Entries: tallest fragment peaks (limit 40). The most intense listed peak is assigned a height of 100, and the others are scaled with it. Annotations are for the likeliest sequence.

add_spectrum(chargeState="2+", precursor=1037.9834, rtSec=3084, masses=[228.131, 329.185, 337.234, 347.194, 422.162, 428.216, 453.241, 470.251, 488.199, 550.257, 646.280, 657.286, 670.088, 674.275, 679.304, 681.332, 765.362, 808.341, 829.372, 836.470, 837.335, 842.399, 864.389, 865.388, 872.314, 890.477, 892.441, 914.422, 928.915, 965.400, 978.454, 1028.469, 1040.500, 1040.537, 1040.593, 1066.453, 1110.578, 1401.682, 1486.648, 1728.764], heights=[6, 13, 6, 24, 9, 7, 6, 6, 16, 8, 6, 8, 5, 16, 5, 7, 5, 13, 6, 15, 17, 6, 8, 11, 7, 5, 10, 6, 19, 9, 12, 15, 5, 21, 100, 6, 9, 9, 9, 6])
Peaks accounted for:
* 347.194 = y3 +QVT
* 1110.578 = y9
* 1401.682 = y11 +YQ
* 488.199 = b5
* 674.275 = b6 +W
* 837.335 = b7 +Y
* 965.400 = b8 +Q
* 1066.453 = b9 +T
* 679.304 = b11 2+ +KY
* 1486.648 = b12 +E
* 808.341 = b13 2+ +E
* 1728.764 = b14 +L
* 928.915 = b15 2+ +Q
* 978.454 = b16 2+ +V
* 329.185 = y3-H2O
* 864.389 = y7-NH3
* 646.280 = a6
Top hit: AEAESWYQTKYEELQVT
Estimated probability: 99%
Error: -0.4 ppm; Share of listed intensity explained: 41%; Organism: Homo sapiens; Measured neutral mass: 2073.952 Da; Order taken from the database: A1-S5, K10-Y11

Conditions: Sampled organism(s): Arabidopsis thaliana. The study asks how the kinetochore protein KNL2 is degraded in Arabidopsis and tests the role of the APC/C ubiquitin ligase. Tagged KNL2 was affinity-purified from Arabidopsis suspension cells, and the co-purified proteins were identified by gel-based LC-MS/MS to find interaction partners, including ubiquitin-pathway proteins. Sample details: extract: IgG bead affinity purification, in-gel tryptic digest. Enzyme used for proteolysis: trypsin. The instrument was maXis.